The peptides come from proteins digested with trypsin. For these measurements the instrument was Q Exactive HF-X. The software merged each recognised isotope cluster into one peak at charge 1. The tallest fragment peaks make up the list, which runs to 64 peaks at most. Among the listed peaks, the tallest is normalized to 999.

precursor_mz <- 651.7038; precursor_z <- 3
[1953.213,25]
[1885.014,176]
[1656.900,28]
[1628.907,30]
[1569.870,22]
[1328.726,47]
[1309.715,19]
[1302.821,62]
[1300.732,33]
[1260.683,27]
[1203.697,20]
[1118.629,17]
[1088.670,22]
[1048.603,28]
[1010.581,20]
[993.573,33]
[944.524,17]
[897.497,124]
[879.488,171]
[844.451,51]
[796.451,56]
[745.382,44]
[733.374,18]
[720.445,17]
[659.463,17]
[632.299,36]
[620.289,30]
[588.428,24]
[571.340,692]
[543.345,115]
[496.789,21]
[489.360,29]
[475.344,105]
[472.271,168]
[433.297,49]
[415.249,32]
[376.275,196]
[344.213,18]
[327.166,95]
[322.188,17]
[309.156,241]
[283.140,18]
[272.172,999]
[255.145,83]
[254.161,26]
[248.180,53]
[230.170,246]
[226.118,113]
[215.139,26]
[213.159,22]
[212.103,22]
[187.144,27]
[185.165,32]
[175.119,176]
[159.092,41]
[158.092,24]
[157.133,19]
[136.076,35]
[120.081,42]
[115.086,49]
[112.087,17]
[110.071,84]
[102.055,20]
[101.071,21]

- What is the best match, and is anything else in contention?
  [TMT6plex]-NAGVPQTLVVITSGDPR, probability 99%

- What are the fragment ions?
  101.071 [Q immonium], 112.087 [R-NH3 immonium], 158.092 [y1-NH3], 175.119 [y1], 185.165 [int LV-CO], 187.144 [int TL-CO], 213.159 [int LV], 215.139 [int TL], 226.118 [int PQ], 230.170 [intact tag], 254.161 [y2-H2O], 255.145 [y2-NH3], 272.172 [y2], 309.156 [int PQT-H2O], 327.166 [int PQT], 344.213 [b1], 415.249 [b2], 472.271 [b3], 543.345 [a4], 571.340 [b4], 632.299 [y6], 745.382 [y7], 796.451 [b6], 844.451 [y8], 879.488 [b7-H2O], 897.497 [b7], 1010.581 [b8]